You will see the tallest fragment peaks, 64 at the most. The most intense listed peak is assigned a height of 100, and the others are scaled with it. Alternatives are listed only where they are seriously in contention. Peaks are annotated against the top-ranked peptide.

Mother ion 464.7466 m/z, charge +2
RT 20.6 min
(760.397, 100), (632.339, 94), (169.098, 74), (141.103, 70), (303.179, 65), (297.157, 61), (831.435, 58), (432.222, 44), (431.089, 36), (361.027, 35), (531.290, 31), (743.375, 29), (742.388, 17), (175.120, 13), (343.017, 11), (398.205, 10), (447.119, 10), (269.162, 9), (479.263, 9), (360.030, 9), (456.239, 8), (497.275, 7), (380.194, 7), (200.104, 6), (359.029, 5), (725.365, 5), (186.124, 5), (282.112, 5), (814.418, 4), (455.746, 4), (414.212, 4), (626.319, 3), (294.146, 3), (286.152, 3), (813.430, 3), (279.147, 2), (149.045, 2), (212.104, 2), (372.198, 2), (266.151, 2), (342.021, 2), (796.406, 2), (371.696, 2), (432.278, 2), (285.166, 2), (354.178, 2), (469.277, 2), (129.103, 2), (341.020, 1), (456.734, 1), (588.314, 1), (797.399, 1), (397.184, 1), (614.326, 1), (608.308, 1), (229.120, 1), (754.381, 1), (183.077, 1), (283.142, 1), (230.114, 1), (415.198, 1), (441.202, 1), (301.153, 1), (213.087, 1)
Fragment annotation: 175.120 = y1, 303.179 = y2, 432.222 = y3, 531.290 = y4, 266.151 = y4 2+, 632.339 = y5, 760.397 = y6, 831.435 = y7, 169.098 = b2, 297.157 = b3, 398.205 = b4, 497.275 = b5, 626.319 = b6, 754.381 = b7, 285.166 = y2-H2O, 286.152 = y2-NH3, 414.212 = y3-H2O, 415.198 = y3-NH3, 614.326 = y5-H2O, 742.388 = y6-H2O, 743.375 = y6-NH3, 371.696 = y6-H2O 2+, 813.430 = y7-H2O, 279.147 = b3-H2O, 380.194 = b4-H2O, 479.263 = b5-H2O, 608.308 = b6-H2O, 141.103 = a2, 269.162 = a3, 469.277 = a5, 455.746 = precursor-H2O 2+, 456.239 = precursor-NH3 2+, 200.104 = internal-AQ, 212.104 = internal-QT-H2O, 229.120 = internal-VE, 230.114 = internal-QT, 283.142 = internal-AQT-H2O, 301.153 = internal-AQT
Putative peptide: PAQTVEQR
Probability: 0.99
Alternatives: none in contention
PTMs: none | Theoretical neutral mass: 927.4774 Da | Precursor mass error: +1.3 ppm | Share of listed intensity explained: 83% | Protein match: Carnitine O-palmitoyltransferase 1, liver isoform (CPT1A, P50416) | Species: Homo sapiens | Measured neutral mass: 927.479 Da | Order not shown by the fragments: none

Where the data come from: Sample source (organism): Homo sapiens. Fragmentation was carried out by HCD.